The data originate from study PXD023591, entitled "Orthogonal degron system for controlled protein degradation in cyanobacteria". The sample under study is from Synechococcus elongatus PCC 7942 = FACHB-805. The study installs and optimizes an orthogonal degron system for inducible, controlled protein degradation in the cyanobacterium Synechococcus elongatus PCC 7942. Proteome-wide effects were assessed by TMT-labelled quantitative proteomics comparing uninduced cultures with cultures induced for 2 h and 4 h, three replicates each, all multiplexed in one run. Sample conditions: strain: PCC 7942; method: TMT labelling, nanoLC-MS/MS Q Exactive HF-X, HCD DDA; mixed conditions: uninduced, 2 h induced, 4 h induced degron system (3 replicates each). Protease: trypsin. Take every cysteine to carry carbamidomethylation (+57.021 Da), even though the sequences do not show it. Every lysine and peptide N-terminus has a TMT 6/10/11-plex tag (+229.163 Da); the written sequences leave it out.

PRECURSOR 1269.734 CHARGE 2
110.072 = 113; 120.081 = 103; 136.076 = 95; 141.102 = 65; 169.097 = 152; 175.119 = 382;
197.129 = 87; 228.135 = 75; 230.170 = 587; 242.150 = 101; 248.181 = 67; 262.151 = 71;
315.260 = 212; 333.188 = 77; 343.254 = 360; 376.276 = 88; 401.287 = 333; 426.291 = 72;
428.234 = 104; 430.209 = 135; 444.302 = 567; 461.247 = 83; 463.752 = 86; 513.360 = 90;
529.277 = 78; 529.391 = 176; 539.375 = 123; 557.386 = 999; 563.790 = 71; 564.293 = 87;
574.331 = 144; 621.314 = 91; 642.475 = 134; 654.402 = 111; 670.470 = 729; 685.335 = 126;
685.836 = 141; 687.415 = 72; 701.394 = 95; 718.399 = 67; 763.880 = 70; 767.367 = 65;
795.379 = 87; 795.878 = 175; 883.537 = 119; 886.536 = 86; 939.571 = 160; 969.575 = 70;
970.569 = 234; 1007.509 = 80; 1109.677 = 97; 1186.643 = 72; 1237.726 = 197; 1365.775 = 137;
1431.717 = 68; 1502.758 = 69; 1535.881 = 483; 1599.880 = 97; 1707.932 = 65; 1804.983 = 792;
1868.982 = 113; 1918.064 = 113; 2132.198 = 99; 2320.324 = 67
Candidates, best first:
* ITLLPGDGIGPEIM(ox)AVTVDILR	fairly confident, 90%
Modified residues: oxidation on M14; Chemical formula: C111[13C]4H197N26[15N]O34S; Theoretical neutral mass: 2537.4342 Da; Share of listed intensity explained: 66%; Cleavages seen: 9 of 21; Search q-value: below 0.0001; Protein match: 3-isopropylmalate dehydrogenase (leuB, Q31N34); Taxon: Synechococcus elongatus; Observed mass: 2537.453 Da; Residues whose order the peaks leave open: P5-D7, G8-I9, G10-M14, A15-D19
Labelled peaks:
110.072 = 113 n/a; 120.081 = 103 n/a; 136.076 = 95 n/a; 141.102 = 65 n/a; 169.097 = 152 n/a; 175.119 = 382 y1;
197.129 = 87 n/a; 228.135 = 75 int. GIG; 230.170 = 587 whole tag; 242.150 = 101 n/a; 248.181 = 67 n/a; 262.151 = 71 n/a;
315.260 = 212 a1; 333.188 = 77 n/a; 343.254 = 360 b1; 376.276 = 88 n/a; 401.287 = 333 y3; 426.291 = 72 b2-H2O;
428.234 = 104 n/a; 430.209 = 135 n/a; 444.302 = 567 b2; 461.247 = 83 n/a; 463.752 = 86 n/a; 513.360 = 90 n/a;
529.277 = 78 n/a; 529.391 = 176 a3; 539.375 = 123 b3-H2O; 557.386 = 999 b3; 563.790 = 71 n/a; 564.293 = 87 n/a;
574.331 = 144 n/a; 621.314 = 91 n/a; 642.475 = 134 a4; 654.402 = 111 n/a; 670.470 = 729 b4; 685.335 = 126 n/a;
685.836 = 141 n/a; 687.415 = 72 n/a; 701.394 = 95 n/a; 718.399 = 67 n/a; 763.880 = 70 n/a; 767.367 = 65 n/a;
795.379 = 87 n/a; 795.878 = 175 n/a; 883.537 = 119 n/a; 886.536 = 86 y8; 939.571 = 160 b7; 969.575 = 70 y9-CH4SO;
970.569 = 234 n/a; 1007.509 = 80 n/a; 1109.677 = 97 b9; 1186.643 = 72 n/a; 1237.726 = 197 precursor-CH4SO(2+); 1365.775 = 137 y13-CH4SO;
1431.717 = 68 n/a; 1502.758 = 69 n/a; 1535.881 = 483 y15-CH4SO; 1599.880 = 97 y15; 1707.932 = 65 y17-CH4SO; 1804.983 = 792 y18-CH4SO;
1868.982 = 113 y18; 1918.064 = 113 y19-CH4SO; 2132.198 = 99 y21-CH4SO; 2320.324 = 67 n/a